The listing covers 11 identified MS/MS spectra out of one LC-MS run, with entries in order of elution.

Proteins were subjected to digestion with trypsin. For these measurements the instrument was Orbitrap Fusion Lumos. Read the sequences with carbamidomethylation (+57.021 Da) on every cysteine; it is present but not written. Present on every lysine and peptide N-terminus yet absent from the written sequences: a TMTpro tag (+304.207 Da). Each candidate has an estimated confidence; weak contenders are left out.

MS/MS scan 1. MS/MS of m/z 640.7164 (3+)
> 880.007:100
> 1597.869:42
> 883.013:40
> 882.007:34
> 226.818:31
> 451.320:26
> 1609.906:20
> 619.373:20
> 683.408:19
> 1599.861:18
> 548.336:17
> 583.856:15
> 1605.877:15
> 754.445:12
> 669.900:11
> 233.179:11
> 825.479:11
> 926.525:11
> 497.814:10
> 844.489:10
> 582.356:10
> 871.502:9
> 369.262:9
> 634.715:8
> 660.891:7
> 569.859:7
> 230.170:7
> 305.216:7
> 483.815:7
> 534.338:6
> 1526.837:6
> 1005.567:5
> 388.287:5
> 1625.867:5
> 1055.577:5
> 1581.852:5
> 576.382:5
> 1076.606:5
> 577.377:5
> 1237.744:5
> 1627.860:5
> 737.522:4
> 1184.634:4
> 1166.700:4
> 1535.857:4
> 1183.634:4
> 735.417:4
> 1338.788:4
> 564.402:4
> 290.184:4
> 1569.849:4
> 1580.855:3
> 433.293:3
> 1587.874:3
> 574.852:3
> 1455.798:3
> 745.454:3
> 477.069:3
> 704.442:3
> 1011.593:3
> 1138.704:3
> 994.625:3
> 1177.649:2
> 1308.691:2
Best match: KQETAATMK (firm, 99%)
Calculated monoisotopic mass: 1919.1332 Da | Bond coverage: 8 of 8 | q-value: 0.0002 | Neutral mass: 1919.127 Da
Fragment annotation: 305.216 [tag ion], 369.262 [b1²⁺], 433.293 [b2²⁺], 451.320 [y1], 497.814 [b3²⁺], 548.336 [b4²⁺], 574.852 [b5-H2O²⁺], 582.356 [y2], 583.856 [b5²⁺], 619.373 [b6²⁺], 634.715 [p-H2O³⁺], 660.891 [b7-H2O²⁺], 669.900 [b7²⁺], 683.408 [y3], 735.417 [b8²⁺], 737.522 [b1], 754.445 [y4], 825.479 [y5], 926.525 [y6], 994.625 [b3], 1055.577 [y7], 1138.704 [a5], 1166.700 [b5], 1183.634 [y8], 1184.634 [y8 iso1], 1237.744 [b6], 1338.788 [b7]

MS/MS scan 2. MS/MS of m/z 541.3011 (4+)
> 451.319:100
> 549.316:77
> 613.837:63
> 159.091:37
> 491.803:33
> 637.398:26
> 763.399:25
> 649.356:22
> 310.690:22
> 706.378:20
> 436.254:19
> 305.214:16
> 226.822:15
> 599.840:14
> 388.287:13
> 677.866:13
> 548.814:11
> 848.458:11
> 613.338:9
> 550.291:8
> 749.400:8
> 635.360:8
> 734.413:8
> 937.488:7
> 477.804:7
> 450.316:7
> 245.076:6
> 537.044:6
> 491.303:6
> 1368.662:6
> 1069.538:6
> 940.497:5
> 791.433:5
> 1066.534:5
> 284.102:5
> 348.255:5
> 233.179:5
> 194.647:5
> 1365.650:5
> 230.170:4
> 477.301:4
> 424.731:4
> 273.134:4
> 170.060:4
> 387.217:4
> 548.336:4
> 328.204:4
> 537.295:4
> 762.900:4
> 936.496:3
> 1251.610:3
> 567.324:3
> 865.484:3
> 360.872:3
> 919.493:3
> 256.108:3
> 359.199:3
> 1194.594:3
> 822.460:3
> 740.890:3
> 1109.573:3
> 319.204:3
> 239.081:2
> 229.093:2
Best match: MNKDEAGGNWK (firm, 99%)
Calculated monoisotopic mass: 2161.1772 Da | Bond coverage: 9 of 10 | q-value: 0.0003 | Neutral mass: 2161.175 Da
Fragment annotation: 159.091 [Imm-W], 229.093 [internal GGN], 245.076 [internal DE], 305.214 [tag ion], 310.690 [y2-NH3²⁺], 319.204 [y2²⁺], 424.731 [y5-NH3²⁺], 436.254 [b1], 451.319 [y1], 491.803 [b3²⁺], 537.044 [p-NH3⁴⁺], 537.295 [p-NH3⁴⁺ iso1], 548.336 [internal KD], 549.316 [b4²⁺], 613.837 [b5²⁺], 637.398 [y2], 649.356 [b6²⁺], 677.866 [b7²⁺], 706.378 [b8²⁺], 734.413 [y3-NH3], 763.399 [b9²⁺], 791.433 [y4-NH3], 848.458 [y5-NH3], 865.484 [y5], 919.493 [y6-NH3]

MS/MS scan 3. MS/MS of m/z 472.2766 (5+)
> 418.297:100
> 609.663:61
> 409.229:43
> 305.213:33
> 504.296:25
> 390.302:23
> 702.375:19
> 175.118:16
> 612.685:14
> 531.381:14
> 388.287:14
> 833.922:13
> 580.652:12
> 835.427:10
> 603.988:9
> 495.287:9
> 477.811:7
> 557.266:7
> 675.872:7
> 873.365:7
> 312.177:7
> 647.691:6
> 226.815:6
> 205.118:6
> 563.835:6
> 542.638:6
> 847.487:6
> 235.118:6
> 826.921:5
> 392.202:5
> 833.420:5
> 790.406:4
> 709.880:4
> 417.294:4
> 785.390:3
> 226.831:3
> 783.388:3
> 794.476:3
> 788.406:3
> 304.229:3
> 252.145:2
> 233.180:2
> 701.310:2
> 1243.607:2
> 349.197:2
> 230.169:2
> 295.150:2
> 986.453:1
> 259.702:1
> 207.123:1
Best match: LISNDLRDGDKLPHR (firm, 99%)
Calculated monoisotopic mass: 2356.3472 Da | Bond coverage: 11 of 14 | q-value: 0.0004 | Neutral mass: 2356.347 Da
Fragment annotation: 175.118 [y1], 205.118 [y3²⁺], 207.123 [internal PH-CO], 235.118 [internal PH], 295.150 [y2-NH3], 305.213 [tag ion], 312.177 [y2], 390.302 [a1], 392.202 [y3-NH3], 409.229 [y3], 418.297 [b1], 477.811 [y5²⁺], 504.296 [y10³⁺], 531.381 [b2], 542.638 [y11³⁺], 563.835 [y7²⁺], 580.652 [y12³⁺], 609.663 [y13³⁺], 612.685 [b11³⁺], 702.375 [b10²⁺], 847.487 [b5]

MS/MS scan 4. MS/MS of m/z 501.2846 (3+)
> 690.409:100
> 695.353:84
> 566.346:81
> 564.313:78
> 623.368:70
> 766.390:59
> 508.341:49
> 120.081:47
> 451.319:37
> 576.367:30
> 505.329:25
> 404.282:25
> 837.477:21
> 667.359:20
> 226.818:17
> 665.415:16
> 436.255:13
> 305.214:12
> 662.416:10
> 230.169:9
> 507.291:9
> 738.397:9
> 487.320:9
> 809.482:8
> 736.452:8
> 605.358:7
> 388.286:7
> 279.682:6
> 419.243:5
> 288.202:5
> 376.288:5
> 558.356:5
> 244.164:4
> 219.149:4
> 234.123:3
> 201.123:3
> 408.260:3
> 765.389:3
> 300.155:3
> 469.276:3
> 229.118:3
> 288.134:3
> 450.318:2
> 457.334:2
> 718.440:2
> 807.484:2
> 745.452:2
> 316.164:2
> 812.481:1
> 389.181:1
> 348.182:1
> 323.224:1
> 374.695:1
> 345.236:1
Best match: MAGMAIDGK (firm, 99%)
Calculated monoisotopic mass: 1500.8290 Da | Bond coverage: 8 of 8 | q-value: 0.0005 | Neutral mass: 1500.832 Da
Fragment annotation: 201.123 [internal ID-CO], 229.118 [internal ID], 300.155 [internal AID], 305.214 [tag ion], 408.260 [a1], 436.255 [b1], 451.319 [y1], 507.291 [b2], 508.341 [y2], 564.313 [b3], 605.358 [y3-H2O], 623.368 [y3], 667.359 [a4], 695.353 [b4], 718.440 [y4-H2O], 736.452 [y4], 738.397 [a5], 766.390 [b5], 807.484 [y5]
Probably mixed in: VTANFVDK, charge 3, m/z 501.30; its peaks: 505.329 [b2], 566.346 [y2], 576.367 [b3], 665.415 [y3], 690.409 [b4], 812.481 [y4], 837.477 [b5]

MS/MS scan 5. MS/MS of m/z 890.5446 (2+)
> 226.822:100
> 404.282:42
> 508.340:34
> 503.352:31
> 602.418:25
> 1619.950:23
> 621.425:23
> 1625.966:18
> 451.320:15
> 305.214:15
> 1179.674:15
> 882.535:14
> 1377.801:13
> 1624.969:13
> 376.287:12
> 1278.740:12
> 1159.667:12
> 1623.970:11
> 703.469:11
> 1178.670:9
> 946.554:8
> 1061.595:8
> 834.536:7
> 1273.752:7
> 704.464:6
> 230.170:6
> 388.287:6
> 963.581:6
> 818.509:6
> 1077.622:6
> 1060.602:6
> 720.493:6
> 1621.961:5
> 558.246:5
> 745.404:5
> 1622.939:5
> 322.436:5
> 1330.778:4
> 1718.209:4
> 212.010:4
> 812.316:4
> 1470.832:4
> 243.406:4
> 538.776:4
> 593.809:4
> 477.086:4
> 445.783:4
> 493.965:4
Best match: VVVTNENVLGK (firm, 99%)
Calculated monoisotopic mass: 1779.0751 Da | Bond coverage: 10 of 10 | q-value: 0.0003 | Neutral mass: 1779.075 Da
Fragment annotation: 305.214 [tag ion], 376.287 [a1], 404.282 [b1], 451.320 [y1], 503.352 [b2], 508.340 [y2], 602.418 [b3], 621.425 [y3], 703.469 [b4], 720.493 [y4], 834.536 [y5], 946.554 [b6], 963.581 [y6], 1060.602 [b7], 1077.622 [y7], 1159.667 [b8], 1178.670 [y8]

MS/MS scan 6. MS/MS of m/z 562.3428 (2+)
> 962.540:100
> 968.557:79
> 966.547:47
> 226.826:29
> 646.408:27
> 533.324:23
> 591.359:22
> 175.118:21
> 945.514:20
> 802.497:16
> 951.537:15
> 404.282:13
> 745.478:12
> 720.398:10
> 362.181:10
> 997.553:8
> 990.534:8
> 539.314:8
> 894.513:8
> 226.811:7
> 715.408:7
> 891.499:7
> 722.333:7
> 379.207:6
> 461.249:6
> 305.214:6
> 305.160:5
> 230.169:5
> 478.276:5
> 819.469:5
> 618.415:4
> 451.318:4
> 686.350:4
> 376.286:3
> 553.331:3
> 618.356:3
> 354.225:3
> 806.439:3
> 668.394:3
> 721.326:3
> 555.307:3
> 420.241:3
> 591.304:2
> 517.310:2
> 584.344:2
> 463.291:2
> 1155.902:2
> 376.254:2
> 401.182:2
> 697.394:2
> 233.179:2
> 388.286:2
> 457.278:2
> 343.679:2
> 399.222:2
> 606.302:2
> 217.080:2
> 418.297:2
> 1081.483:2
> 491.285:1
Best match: VEIVGFR (firm, 99%)
Calculated monoisotopic mass: 1122.6722 Da | Bond coverage: 6 of 6 | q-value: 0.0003 | Neutral mass: 1122.671 Da
Fragment annotation: 175.118 [y1], 305.160 [y2-NH3], 305.214 [tag ion], 362.181 [y3-NH3], 376.286 [a1], 379.207 [y3], 399.222 [internal EIVG], 404.282 [b1], 461.249 [y4-NH3], 478.276 [y4], 533.324 [b2], 591.359 [y5], 618.415 [a3], 646.408 [b3], 720.398 [y6], 745.478 [b4], 802.497 [b5]

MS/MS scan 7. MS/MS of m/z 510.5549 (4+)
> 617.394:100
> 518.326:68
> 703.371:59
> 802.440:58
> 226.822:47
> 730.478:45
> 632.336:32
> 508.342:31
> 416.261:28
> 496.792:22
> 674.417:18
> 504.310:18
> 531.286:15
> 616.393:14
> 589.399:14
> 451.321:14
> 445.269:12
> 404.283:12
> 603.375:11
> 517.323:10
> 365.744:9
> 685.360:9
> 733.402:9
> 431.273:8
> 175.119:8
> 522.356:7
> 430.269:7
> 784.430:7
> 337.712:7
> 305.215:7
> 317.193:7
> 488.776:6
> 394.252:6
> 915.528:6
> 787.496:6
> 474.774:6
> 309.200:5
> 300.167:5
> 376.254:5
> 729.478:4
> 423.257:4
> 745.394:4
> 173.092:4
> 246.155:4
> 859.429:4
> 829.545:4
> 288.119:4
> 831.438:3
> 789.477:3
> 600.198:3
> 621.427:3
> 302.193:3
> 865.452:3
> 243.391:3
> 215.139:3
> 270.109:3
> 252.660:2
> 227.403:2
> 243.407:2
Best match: AQVAIITASDSGIGK (good, 90%)
Calculated monoisotopic mass: 2038.1920 Da | Bond coverage: 8 of 14 | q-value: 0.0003 | Neutral mass: 2038.190 Da
Fragment annotation: 305.215 [tag ion], 376.254 [b1], 451.321 [y1], 504.310 [b2], 508.342 [y2], 603.375 [b3], 621.427 [y3], 674.417 [b4], 787.496 [b5]

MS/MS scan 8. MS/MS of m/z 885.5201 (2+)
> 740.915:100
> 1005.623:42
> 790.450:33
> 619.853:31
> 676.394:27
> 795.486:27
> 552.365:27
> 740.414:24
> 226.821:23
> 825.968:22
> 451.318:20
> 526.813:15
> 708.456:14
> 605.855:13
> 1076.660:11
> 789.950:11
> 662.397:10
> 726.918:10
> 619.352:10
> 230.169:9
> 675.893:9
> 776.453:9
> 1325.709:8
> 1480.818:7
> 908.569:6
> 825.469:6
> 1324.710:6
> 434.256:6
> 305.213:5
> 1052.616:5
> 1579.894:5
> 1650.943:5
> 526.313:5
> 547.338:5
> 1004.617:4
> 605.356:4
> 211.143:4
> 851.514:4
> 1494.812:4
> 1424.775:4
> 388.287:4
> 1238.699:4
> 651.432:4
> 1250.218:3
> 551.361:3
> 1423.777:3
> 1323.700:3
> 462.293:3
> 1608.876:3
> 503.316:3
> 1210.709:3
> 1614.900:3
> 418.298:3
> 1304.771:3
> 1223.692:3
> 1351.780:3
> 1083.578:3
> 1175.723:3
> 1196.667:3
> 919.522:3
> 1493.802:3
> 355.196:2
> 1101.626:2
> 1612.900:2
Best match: EIWSVSLAEK (good, 90%)
Calculated monoisotopic mass: 1769.0220 Da | Bond coverage: 4 of 9 | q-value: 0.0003 | Neutral mass: 1769.026 Da
Fragment annotation: 305.213 [tag ion], 434.256 [b1], 451.318 [y1], 547.338 [b2], 851.514 [y5], 919.522 [b5], 1101.626 [b7-H2O], 1223.692 [y8]
Probably mixed in: GKEEWIEVAPLSGVTK, charge 3, m/z 885.86; its peaks: 552.365 [y2], 651.432 [y3], 708.456 [y4], 795.486 [y5], 908.569 [y6], 1005.623 [y7], 1052.616 [b4], 1076.660 [y8], 1175.723 [y9], 1238.699 [b5], 1304.771 [y10], 1351.780 [b6], 1480.818 [b7], 1579.894 [b8]

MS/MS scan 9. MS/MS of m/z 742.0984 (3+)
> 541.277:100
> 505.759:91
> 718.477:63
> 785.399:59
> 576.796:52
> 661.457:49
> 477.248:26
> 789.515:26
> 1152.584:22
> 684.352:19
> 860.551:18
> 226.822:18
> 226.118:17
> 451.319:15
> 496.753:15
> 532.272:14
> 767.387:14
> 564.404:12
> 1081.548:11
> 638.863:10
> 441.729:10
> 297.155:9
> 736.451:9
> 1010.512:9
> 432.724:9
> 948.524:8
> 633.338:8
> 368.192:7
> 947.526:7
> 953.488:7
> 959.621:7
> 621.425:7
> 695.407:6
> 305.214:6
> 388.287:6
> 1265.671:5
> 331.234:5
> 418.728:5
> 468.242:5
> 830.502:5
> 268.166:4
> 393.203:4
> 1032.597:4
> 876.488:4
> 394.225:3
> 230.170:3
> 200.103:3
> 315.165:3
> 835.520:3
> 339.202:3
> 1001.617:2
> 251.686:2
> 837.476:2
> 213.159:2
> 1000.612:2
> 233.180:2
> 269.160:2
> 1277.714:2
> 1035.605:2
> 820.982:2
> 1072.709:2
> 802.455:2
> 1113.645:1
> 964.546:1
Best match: YTDTPAGAALVAAGPKL (firm, 99%)
Calculated monoisotopic mass: 2223.2760 Da | Bond coverage: 12 of 16 | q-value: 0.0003 | Neutral mass: 2223.273 Da
Fragment annotation: 200.103 [internal AGA], 226.118 [internal PAG], 297.155 [internal PAGA], 305.214 [tag ion], 331.234 [y3²⁺], 368.192 [internal PAGAA], 564.404 [y2], 661.457 [y3], 684.352 [b3], 718.477 [y4], 767.387 [b4-H2O], 785.399 [b4], 789.515 [y5], 860.551 [y6], 953.488 [b6], 959.621 [y7], 1010.512 [b7], 1072.709 [y8], 1081.548 [b8], 1152.584 [b9], 1265.671 [b10]

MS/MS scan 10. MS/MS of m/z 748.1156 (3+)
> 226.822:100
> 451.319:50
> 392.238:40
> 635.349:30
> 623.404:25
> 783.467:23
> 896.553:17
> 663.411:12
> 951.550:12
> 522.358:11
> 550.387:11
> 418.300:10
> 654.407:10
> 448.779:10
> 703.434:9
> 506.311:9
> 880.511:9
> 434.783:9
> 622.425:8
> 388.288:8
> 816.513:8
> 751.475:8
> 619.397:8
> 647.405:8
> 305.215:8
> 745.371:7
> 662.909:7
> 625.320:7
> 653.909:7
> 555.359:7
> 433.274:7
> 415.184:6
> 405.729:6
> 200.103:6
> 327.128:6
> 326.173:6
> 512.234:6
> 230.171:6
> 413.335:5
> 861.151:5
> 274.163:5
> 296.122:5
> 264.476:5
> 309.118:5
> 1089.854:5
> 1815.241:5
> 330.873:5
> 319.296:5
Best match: LHLDIPLDGELVTAK (firm, 98%)
Calculated monoisotopic mass: 2241.3230 Da | Bond coverage: 7 of 14 | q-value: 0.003 | Neutral mass: 2241.325 Da
Fragment annotation: 305.215 [tag ion], 326.173 [internal DIP], 392.238 [b4²⁺], 415.184 [internal LDGE], 418.300 [b1], 448.779 [b5²⁺], 451.319 [y1], 512.234 [internal PLDGE], 522.358 [y2], 555.359 [b2], 623.404 [y3], 625.320 [internal PLDGEL], 783.467 [b4], 896.553 [b5]

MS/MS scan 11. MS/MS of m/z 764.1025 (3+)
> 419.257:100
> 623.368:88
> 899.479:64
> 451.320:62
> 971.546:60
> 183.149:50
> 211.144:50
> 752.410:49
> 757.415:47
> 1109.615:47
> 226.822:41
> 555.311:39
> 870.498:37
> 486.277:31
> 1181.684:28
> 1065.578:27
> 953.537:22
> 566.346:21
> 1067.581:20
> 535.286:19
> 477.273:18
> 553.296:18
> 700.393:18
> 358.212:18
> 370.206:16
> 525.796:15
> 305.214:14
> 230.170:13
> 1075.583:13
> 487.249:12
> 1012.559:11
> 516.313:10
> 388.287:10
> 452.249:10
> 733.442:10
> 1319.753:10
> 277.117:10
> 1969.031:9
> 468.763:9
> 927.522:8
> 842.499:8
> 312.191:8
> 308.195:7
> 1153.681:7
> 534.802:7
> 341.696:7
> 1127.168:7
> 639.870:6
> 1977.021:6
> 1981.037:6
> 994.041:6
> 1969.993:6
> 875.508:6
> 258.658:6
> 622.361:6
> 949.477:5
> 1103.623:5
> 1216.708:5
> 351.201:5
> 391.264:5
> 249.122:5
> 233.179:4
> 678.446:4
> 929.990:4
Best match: NPPSGITPLPLFEGDK (firm, 99%)
Calculated monoisotopic mass: 2289.2866 Da | Bond coverage: 13 of 15 | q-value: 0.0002 | Neutral mass: 2289.286 Da
Fragment annotation: 183.149 [internal PL-CO], 211.144 [internal PL], 249.122 [internal FE-CO], 277.117 [internal FE], 305.214 [tag ion], 308.195 [internal PLP], 312.191 [y3²⁺], 358.212 [internal PLF], 391.264 [a1], 419.257 [b1], 451.320 [y1], 452.249 [internal PPSGI], 516.313 [b2], 553.296 [internal PPSGIT], 555.311 [y7²⁺], 566.346 [y2], 623.368 [y3], 700.393 [b4], 752.410 [y4], 757.415 [b5], 842.499 [a6], 870.498 [b6], 899.479 [y5], 927.522 [y15-H2O²⁺], 953.537 [b7-H2O], 971.546 [b7], 1012.559 [y6], 1109.615 [y7], 1153.681 [a9], 1181.684 [b9], 1319.753 [y9]